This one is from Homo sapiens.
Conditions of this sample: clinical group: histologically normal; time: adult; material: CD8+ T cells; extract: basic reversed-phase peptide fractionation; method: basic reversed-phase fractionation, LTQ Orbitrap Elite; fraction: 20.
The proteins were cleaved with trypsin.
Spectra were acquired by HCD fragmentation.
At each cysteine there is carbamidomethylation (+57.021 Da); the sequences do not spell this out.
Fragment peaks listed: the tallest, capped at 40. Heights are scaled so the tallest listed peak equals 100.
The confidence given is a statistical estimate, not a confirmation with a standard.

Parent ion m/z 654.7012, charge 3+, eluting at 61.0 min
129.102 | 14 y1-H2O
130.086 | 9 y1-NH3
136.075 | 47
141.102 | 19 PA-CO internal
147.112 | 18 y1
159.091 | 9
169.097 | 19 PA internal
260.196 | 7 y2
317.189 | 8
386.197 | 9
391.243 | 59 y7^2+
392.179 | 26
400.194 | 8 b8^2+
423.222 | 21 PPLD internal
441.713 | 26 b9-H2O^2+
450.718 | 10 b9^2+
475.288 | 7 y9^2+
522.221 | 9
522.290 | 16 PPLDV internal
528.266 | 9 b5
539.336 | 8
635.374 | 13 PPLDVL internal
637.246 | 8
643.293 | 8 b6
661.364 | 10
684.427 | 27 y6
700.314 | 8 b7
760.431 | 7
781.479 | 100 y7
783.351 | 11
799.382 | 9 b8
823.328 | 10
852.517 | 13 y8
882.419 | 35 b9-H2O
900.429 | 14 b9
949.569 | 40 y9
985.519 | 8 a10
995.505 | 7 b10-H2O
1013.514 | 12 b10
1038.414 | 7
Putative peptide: VPGHHN[+0.9840]GVTIPAPPLDVLK
Certainty: confident
Molecular formula: C90H144N24O25
Theoretical neutral mass: 1961.0734 Da
Error: +4.2 ppm
Intensity explained: 76%
Protein match: Bromodomain-containing protein 1 (BRD1, O95696)
Organism: Homo sapiens